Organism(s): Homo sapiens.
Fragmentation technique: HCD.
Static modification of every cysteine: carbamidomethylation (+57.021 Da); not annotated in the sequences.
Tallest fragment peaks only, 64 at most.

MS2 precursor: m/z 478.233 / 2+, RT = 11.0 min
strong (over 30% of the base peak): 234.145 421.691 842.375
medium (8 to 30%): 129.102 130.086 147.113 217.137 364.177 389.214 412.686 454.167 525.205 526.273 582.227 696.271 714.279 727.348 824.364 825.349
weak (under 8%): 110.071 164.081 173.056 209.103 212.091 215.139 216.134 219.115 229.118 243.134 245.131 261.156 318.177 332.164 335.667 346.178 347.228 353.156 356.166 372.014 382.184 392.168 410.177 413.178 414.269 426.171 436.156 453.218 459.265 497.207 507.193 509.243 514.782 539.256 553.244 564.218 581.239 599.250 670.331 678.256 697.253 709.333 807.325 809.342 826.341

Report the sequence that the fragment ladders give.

Precursor m/z 478.233, charge 2+, neutral mass 954.451 Da.

The y series goes from the C-terminus, and its starting value is water plus a proton (19.018):
y1 147.113: +128.095 = K
y2 261.156: +114.043 = N
y3 318.177: +57.021 = G
y4 389.214: +71.037 = A
y5 526.273: +137.059 = H
y7 670.331: +144.058 = perhaps G + S (order unknown)
y8 727.348: +57.017 = G
y9 842.375: +115.027 = a gap consistent with D
Subtracting the last y ion from MH+: 113.08 = L/I

From these steps alone: L(115.027 Da)G(144.058 Da)HAGNK. I and L are not distinguished.

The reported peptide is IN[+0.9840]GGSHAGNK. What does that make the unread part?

115.027 Da is N[+0.9840], whose residues add up to 115.027.
144.058 Da is GS, whose residues add up to 144.053.
Peptide mass: 954.452 Da (calculated).

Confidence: very strong
Ions assigned:
842.375	y(9)
421.691	y(9)(2+)
727.348	y(8)
389.214	y(4)
129.102	y(1)-H2O
825.349	y(9)-NH3
824.364	y(9)-H2O
147.113	y(1)
526.273	y(5)
364.177	y(8)(2+)
412.686	y(9)-H2O(2+)
130.086	y(1)-NH3
670.331	y(7)
318.177	y(3)
229.118	b(2)
413.178	y(9)-NH3(2+)
335.667	y(7)(2+)
110.071	immonium H
509.243	y(5)-NH3
212.091	b(2)-NH3
353.156	internal GSHA
709.333	y(8)-H2O
261.156	y(2)
209.103	internal HA
173.056	internal N[+0.9840]G